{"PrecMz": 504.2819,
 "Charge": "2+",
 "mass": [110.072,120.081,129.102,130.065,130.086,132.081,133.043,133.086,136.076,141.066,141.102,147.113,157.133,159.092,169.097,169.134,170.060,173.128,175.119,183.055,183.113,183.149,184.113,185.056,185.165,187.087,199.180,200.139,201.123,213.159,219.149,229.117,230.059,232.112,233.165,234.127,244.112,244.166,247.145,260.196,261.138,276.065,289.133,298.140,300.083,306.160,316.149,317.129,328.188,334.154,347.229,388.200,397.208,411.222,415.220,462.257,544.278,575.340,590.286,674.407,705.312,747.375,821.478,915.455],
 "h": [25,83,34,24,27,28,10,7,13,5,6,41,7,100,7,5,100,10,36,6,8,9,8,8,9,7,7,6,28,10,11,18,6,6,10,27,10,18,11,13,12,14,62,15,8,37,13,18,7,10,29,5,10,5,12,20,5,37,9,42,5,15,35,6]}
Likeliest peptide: WFVLDSIK
How sure: very high
Modifications: none; Chemical formula: C50H74N10O12; Precursor mass error: +0.5 ppm; Share of listed intensity explained: 53%; Bond coverage: 7 of 7; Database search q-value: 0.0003
Fragment matches: {"147.113": "y1+", "260.196": "y2+", "347.229": "y3+", "462.257": "y4+", "575.340": "y5+", "674.407": "y6+", "821.478": "y7+", "334.154": "b2+", "129.102": "y1-H2O+", "130.086": "y1-NH3+", "306.160": "a2+", "173.128": "SI-CO internal", "183.113": "SI-H2O internal", "185.165": "VL-CO internal", "201.123": "SI internal", "213.159": "VL internal", "219.149": "FV-CO internal", "229.117": "LD internal", "247.145": "FV internal", "298.140": "LDS-H2O internal", "316.149": "LDS internal", "328.188": "VLD internal", "415.220": "VLDS internal", "120.081": "imm(F)", "159.092": "imm(W)"}

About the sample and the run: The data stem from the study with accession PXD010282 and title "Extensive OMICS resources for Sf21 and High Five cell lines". The study's record names Spodoptera frugiperda and Trichoplusia ni. Sample details: strain: Sf21; material: cells; extract: tryptic peptides, high pH reversed-phase prefractionated; method: MaxQuant Andromeda peak list, HCD FTMS. The proteins had been digested by trypsin. Fragment peaks have been charge-reduced to 1+ wherever their charge could be determined.